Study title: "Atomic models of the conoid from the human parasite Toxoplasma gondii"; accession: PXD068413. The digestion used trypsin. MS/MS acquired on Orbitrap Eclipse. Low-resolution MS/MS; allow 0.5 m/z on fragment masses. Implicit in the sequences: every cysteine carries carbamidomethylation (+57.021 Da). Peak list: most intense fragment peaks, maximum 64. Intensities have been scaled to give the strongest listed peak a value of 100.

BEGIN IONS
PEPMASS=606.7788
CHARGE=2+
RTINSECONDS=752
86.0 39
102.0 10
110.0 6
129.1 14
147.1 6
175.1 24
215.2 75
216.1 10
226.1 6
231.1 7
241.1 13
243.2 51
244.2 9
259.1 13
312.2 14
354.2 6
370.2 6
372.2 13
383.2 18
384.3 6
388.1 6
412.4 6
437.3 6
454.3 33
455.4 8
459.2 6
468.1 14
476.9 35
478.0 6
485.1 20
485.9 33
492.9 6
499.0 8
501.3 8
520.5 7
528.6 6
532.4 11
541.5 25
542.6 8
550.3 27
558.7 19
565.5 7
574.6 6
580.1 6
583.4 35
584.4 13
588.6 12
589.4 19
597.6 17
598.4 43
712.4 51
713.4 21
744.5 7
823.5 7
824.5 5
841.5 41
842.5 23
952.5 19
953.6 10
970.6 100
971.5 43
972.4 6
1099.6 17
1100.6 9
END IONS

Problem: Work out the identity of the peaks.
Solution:
ion	m/z
Imm-H	110.0
y1	175.1
a2	215.2
b2	243.2
y2	312.2
b3-H2O	354.2
b3	372.2
y3	383.2
y3+i	384.3
y4-NH3	437.3
y4	454.3
y4+i	455.4
y8-H2O²⁺	476.9
y8²⁺	485.9
b4	501.3
y9-H2O²⁺	541.5
y9²⁺	550.3
y5-H2O	565.5
y5	583.4
y5+i	584.4
y6	712.4
y6+i	713.4
y7-H2O	823.5
y7	841.5
y7+i	842.5
y8-H2O	952.5
y8-H2O+i	953.6
y8	970.6
y8+i	971.5
y9	1099.6
y9+i	1100.6

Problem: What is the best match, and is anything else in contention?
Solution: LEEEEEAAHR (secure)

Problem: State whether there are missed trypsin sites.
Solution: No site was missed.